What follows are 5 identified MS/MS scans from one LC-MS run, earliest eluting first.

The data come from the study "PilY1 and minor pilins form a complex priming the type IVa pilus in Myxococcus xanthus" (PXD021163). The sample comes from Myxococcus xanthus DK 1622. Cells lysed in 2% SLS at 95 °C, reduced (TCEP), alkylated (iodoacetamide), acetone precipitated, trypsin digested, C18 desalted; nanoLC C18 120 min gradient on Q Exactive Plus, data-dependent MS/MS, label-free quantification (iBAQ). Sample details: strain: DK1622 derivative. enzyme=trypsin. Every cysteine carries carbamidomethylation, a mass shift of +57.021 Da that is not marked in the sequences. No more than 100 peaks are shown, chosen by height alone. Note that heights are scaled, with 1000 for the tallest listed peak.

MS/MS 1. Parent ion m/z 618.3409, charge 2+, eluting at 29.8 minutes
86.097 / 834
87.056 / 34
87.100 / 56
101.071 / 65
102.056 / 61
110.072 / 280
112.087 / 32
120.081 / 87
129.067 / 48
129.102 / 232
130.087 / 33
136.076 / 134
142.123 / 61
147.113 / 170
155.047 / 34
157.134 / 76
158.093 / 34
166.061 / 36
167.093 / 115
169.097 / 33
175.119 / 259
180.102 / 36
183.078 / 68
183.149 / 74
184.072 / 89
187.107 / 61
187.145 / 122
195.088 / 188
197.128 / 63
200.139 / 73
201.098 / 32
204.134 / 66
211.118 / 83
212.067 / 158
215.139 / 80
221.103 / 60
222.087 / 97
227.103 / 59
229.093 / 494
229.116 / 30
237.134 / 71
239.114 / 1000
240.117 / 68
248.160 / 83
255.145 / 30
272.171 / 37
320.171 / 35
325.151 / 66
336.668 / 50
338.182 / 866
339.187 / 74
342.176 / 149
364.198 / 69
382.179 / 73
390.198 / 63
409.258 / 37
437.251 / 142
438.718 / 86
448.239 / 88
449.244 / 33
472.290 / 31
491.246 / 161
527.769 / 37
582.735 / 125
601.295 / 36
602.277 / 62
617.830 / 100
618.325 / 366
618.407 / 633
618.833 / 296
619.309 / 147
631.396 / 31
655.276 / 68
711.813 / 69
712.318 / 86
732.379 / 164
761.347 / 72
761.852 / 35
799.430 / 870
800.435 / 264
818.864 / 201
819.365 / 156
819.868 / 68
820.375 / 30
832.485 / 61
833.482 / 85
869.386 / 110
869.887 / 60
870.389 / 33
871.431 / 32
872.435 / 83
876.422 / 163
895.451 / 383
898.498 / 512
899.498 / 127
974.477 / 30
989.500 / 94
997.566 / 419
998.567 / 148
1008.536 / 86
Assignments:
y1: 175.119
y2: 272.171
y4: 472.290
y7: 799.430
y8: 898.498
y9: 997.566
b2: 239.114
b3: 338.182
b4: 437.251
y1-17: 158.093
y2-17: 255.145
b2-18: 221.103
b3-18: 320.171
a2: 211.118
a4: 409.258
int. VP: 197.128
int. HV: 237.134
immonium L/I: 86.097
immonium E: 102.056
immonium H: 110.072
immonium R-17: 112.087
immonium L/I M+1: 87.100
b2 M+1: 240.117
b3 M+1: 339.187
y7 M+1: 800.435
y8 M+1: 899.498
y9 M+1: 998.567
What it could be:
* THVVPTESLPR: 99%
Modified residues: none
Explained intensity: 45%
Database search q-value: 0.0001
Neutral mass: 1234.667 Da
Order not shown by the fragments: T1-H2, P5-E7, S8-L9
Probable co-eluting peptide: NNIYIQTGEGK/2 at m/z 618.82, with y1 147.113, y2 204.134, b2 229.093, b3 342.176, y4 390.198, y5 491.246, b5 618.325, y8 895.451, y9 1008.536

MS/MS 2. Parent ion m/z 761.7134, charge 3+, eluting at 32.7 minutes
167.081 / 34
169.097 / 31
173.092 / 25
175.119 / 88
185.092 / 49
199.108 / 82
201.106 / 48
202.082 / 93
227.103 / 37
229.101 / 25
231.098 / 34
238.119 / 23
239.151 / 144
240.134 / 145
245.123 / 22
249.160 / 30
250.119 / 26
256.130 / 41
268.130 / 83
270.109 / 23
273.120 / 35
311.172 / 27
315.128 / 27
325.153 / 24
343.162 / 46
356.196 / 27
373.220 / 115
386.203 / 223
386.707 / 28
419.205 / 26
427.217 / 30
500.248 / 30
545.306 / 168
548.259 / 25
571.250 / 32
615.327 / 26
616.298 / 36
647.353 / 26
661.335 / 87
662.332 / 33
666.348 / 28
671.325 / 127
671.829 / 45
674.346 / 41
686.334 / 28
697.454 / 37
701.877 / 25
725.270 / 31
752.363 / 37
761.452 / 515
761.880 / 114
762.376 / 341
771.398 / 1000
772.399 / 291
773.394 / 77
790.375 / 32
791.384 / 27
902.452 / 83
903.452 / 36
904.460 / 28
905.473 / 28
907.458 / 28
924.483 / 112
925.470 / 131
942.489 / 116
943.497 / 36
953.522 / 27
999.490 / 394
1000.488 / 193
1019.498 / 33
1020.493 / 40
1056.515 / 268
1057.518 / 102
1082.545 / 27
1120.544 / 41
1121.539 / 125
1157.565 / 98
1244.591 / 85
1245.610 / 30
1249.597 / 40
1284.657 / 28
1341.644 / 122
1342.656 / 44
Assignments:
y1: 175.119
y3: 373.220
y5: 545.306
y6: 674.346
y7: 771.398
y7^2: 386.203
y8: 902.452
y9: 999.490
y9^2: 500.248
y10: 1056.515
y11: 1157.565
y12: 1244.591
y13: 1341.644
y13^2: 671.325
b9: 942.489
b13: 1284.657
y3-17: 356.196
b2-18: 239.151
b2-17: 240.134
b3-17^2: 169.097
b6-17: 666.348
b9-18: 924.483
b9-17: 925.470
int. PS-18: 167.081
int. TA: 173.092
int. PS: 185.092
int. PT: 199.108
int. PM-28: 201.106
int. PE: 227.103
int. PM: 229.101
int. ET: 231.098
int. GTP-18: 238.119
int. GTP: 256.130
int. GTPS: 343.162
int. PTVE: 427.217
int. PSTGPM: 571.250
y7^2 M+1: 386.707
y13^2 M+1: 671.829
y7 M+1: 772.399
y8 M+1: 903.452
y8 M+2: 904.460
b9 M+1: 943.497
y9 M+1: 1000.488
y10 M+1: 1057.518
y13 M+1: 1342.656
What it could be:
* QKPTVETGTPSTGPMPETAPTR: 99%
Modified residues: none
Explained intensity: 68%
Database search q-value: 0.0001
Neutral mass: 2282.118 Da
Order not shown by the fragments: Q1-T9, T18-A19, P20-T21

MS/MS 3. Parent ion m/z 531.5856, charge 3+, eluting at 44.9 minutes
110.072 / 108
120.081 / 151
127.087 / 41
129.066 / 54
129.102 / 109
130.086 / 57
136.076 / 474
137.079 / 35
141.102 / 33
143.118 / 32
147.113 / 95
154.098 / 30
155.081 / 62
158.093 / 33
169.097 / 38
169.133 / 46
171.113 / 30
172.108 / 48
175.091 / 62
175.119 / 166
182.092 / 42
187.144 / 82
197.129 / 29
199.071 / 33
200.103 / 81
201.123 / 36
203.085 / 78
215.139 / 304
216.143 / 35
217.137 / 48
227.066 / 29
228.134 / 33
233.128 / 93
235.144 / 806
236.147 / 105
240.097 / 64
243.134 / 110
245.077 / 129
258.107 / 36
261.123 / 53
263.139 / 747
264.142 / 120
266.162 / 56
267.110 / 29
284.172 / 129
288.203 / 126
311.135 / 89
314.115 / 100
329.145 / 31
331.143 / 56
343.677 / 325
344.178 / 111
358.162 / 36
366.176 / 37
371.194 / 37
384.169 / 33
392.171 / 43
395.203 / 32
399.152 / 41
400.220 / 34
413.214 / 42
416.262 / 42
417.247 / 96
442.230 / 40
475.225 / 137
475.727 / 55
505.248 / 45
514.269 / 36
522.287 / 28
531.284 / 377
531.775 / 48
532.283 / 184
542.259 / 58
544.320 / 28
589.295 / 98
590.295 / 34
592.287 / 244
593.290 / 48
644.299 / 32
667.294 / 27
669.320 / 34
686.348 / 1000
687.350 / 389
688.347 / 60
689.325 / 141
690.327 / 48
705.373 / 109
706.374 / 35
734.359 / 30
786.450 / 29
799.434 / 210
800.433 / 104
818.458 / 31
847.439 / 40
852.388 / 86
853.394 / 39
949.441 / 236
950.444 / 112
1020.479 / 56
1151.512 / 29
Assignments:
y1: 147.113
y2: 284.172
y3: 413.214
y4: 542.259
y5: 689.325
y6: 852.388
y7: 949.441
y7^2: 475.225
y8: 1020.479
y9: 1151.512
b2: 243.134
b3: 371.194
b4: 442.230
y1-18: 129.102
y1-17: 130.086
y2-18: 266.162
y3-18: 395.203
y11-17^2: 667.294
a2: 215.139
int. EQA-18: 311.135
int. EQA: 329.145
int. QAM: 331.143
immonium H: 110.072
immonium F: 120.081
immonium Y: 136.076
immonium Y M+1: 137.079
a2 M+1: 216.143
y7^2 M+1: 475.727
y5 M+1: 690.327
y6 M+1: 853.394
y7 M+1: 950.444
What it could be:
* LEQAMAPYFEEHK: 99%
Modified residues: none
Explained intensity: 28%
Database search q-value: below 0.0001
Neutral mass: 1591.735 Da
Order not shown by the fragments: L1-E2
Probable co-eluting peptide: YVIPGDEIR/2 at m/z 531.29, with y1 175.119, b2 263.139, y2 288.203, y3 417.247, y5 589.295, y6 686.348, y7 799.434

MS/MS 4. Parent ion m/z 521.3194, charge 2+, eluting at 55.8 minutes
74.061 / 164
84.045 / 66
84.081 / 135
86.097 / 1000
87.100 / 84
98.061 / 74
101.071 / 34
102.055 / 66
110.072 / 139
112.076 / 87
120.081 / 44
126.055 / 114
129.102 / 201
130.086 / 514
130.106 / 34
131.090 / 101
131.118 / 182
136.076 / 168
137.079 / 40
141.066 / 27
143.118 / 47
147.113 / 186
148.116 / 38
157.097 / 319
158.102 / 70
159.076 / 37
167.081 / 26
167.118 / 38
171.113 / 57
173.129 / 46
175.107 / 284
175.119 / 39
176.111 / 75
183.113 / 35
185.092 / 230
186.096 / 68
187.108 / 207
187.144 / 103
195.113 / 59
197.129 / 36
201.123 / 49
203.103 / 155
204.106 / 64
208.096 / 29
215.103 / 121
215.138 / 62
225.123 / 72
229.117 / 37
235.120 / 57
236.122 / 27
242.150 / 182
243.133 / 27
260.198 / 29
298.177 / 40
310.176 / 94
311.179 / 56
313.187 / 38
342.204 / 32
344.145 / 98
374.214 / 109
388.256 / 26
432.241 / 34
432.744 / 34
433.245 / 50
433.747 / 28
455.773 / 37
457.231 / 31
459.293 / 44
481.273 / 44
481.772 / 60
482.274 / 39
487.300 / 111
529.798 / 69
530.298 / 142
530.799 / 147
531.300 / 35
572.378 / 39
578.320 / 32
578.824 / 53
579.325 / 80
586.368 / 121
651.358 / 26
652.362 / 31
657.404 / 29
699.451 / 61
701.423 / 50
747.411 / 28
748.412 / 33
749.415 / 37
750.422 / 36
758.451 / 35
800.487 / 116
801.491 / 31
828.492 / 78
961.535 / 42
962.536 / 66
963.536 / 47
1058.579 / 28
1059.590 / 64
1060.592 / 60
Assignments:
y1: 147.113
y2: 260.198
y3: 388.256
y4: 459.293
y5: 572.378
y6: 701.423
y7: 800.487
b2: 242.150
y1-18: 129.102
y1-17: 130.086
y6-18^2: 342.204
y8-18^2: 455.773
b2-17: 225.123
int. LAQ: 313.187
immonium E-18: 84.045
immonium K-17: 84.081
immonium L/I: 86.097
immonium Q: 101.071
immonium E: 102.055
immonium L/I M+1: 87.100
y1-18 M+1: 130.106
y1-17 M+1: 131.090
y1 M+1: 148.116
y7 M+1: 801.491
What it could be:
* LQVELAQLK: 99%
Modified residues: none
Explained intensity: 36%
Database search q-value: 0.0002
Neutral mass: 1040.624 Da
Order not shown by the fragments: L1-Q2
Probable co-eluting peptide: DVELVLGAAR/2 at m/z 521.80, with y1 175.119, b2 215.103, b3 344.145, y4 374.214, b4 457.231, y5 487.300, y6 586.368, y7 699.451, y8 828.492

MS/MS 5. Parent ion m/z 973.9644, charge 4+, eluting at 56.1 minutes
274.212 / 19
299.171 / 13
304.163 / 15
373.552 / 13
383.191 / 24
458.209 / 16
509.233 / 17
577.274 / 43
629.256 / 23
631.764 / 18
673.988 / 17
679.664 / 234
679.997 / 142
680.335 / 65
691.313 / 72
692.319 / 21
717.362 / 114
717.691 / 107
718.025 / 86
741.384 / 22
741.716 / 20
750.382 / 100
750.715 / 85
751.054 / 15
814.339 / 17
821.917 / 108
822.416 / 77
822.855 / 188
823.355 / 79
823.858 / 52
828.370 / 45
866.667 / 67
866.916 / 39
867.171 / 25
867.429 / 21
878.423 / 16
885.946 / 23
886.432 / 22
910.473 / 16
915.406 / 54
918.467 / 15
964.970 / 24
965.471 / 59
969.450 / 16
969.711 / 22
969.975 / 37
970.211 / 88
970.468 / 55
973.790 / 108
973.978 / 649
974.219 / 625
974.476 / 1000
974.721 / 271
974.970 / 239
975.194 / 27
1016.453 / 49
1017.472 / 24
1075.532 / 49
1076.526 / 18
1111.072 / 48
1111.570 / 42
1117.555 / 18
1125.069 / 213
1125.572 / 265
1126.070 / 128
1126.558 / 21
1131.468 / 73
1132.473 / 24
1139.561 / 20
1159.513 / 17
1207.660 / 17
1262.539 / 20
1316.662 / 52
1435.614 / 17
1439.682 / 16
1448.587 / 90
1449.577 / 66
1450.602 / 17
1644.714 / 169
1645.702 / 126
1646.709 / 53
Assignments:
y2: 304.163
y4: 577.274
y5: 691.313
y6: 828.370
y7: 915.406
y7^2: 458.209
y8: 1016.453
y9: 1131.468
y10: 1262.539
y10^2: 631.764
y12: 1448.587
y14: 1644.714
y14^2: 822.855
b14^2: 821.917
b15^2: 885.946
b17^3: 679.664
b18^2: 1075.532
b18^3: 717.362
b19^2: 1125.069
b19^3: 750.382
y14-17^2: 814.339
b7-17^2: 383.191
precursor-18^4: 969.450
precursor-17^4: 969.711
int. PVGEMD: 629.256
b17^3 M+1: 679.997
b17^3 M+2: 680.335
y5 M+1: 692.319
b18^3 M+1: 717.691
b18^3 M+2: 718.025
b19^3 M+1: 750.715
b19^3 M+2: 751.054
b14^2 M+1: 822.416
y14^2 M+1: 823.355
y14^2 M+2: 823.858
b19^2 M+1: 1125.572
b19^2 M+2: 1126.070
y9 M+1: 1132.473
What it could be:
* NTVDVRPETYRPVDQHELVPVGEMDTSHNWSER: 90%
Modified residues: none
Explained intensity: 42%
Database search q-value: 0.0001
Neutral mass: 3891.828 Da
Order not shown by the fragments: N1-D14, H16-E17, P20-V21, G22-E23, W30-S31, E32-R33